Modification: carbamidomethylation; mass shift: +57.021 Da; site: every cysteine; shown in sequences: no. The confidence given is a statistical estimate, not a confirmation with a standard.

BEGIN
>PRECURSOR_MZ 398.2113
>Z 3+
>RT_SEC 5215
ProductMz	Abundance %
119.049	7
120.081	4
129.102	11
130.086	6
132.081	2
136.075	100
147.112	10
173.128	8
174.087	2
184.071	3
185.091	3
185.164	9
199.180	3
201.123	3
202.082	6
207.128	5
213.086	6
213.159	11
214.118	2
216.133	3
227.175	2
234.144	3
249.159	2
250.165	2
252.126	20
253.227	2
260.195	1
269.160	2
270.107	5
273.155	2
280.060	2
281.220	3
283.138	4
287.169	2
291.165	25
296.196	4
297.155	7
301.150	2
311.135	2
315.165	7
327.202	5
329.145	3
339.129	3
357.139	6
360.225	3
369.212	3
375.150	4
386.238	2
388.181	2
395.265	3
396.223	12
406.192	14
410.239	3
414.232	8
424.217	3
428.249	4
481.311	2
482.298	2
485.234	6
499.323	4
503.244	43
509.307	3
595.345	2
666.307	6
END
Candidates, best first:
1. LVNSLYPDGSK (confidence 99%)
Modifications: none | Chemical formula: C53H85N13O18 | Precursor error: -1.2 ppm | Source protein: Transgelin (TAGLN, Q01995) | Residues: 65-75 | Residues the ladder does not order: L1-V2
Explained peaks:
m/z 129.102: y1-H2O
m/z 130.086: y1-NH3
m/z 136.075: imm Y
m/z 147.112: y1
m/z 173.128: int SL-CO
m/z 174.087: int NS-CO
m/z 184.071: int NS-H2O
m/z 185.091: int PD-CO
m/z 185.164: a2
m/z 201.123: int SL
m/z 202.082: int NS
m/z 213.086: int PD
m/z 213.159: b2
m/z 214.118: int VN
m/z 216.133: y2-H2O
m/z 234.144: y2
m/z 252.126: y5++
m/z 270.107: int PDG
m/z 273.155: y3-H2O
m/z 283.138: int VNS-H2O
m/z 291.165: y3
m/z 297.155: int NSL-H2O
m/z 301.150: int VNS
m/z 315.165: int NSL
m/z 327.202: b3
m/z 357.139: int PDGS
m/z 386.238: a4
m/z 388.181: y4-H2O
m/z 396.223: b4-H2O
m/z 406.192: y4
m/z 414.232: b4
m/z 485.234: y5-H2O
m/z 503.244: y5
m/z 509.307: b5-H2O
m/z 666.307: y6

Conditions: Species sampled: Homo sapiens. Cleaved with trypsin. Peptide fragmentation: HCD.